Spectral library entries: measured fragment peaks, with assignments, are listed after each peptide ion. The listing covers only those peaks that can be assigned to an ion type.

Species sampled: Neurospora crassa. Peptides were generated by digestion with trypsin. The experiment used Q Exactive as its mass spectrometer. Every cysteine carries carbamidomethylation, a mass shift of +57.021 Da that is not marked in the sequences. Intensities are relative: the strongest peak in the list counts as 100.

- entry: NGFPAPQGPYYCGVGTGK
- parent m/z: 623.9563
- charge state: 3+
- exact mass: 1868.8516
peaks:
101.072;13 Imm-Q, 120.081;100 Imm-F, 129.103;60 y1-H2O+, 130.087;17 y1-NH3+, 136.076;86 Imm-Y,
144.077;12 a2+, 147.113;63 y1+, 172.072;38 b2+, 186.124;9 y2-H2O+, 204.135;19 y2+,
240.134;12 internal-VGT-H2O, 258.145;26 internal-VGT, 283.141;22 internal-PQG, 302.113;17 b3-NH3+, 319.141;59 b3+,
345.178;11 y4-NH3+, 362.204;28 y4+, 518.295;22 y6+, 678.323;30 y7+, 841.392;20 y8+,
1004.460;11 y9+, 1158.522;18 y11+
//
Certainty: 99%

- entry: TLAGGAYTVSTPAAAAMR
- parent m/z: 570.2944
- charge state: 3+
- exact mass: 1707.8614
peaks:
101.072;4 internal-AG-CO, 129.065;3 internal-AG, 136.076;30 Imm-Y, 141.103;17 internal-PA-CO, 157.134;25 internal-LA-CO,
169.098;17 internal-PA, 175.120;23 y1+, 185.129;13 internal-LA, 186.088;11 internal-AGG, 187.144;100 a2+,
215.140;27 b2+, 240.135;10 internal-PAA, 257.123;4 internal-AGGA, 311.172;11 internal-PAAA, 344.183;23 y7++,
382.210;5 b5-H2O+, 448.235;6 y4+, 453.247;5 b6-H2O+, 471.251;3 b6+, 502.244;3 y5-NH3+,
513.247;3 internal-PAAAAM, 519.273;24 y5+, 590.309;28 y6+, 634.317;3 b7+, 687.363;74 y7+,
717.360;4 b8-H2O+, 788.401;5 y8+, 875.438;25 y9+, 974.498;4 y10+
//
Certainty: 99%

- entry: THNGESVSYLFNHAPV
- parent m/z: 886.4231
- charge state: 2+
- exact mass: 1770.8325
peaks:
110.072;100 Imm-H, 120.081;33 Imm-F, 136.076;12 Imm-Y, 215.139;35 y2+, 239.114;61 b2+,
323.146;6 internal-NHA, 353.156;8 b3+, 539.222;7 b5+, 707.311;7 b7-H2O+, 975.420;8 b9+,
1088.500;8 b10+, 1349.598;7 b12+
//
Certainty: 99%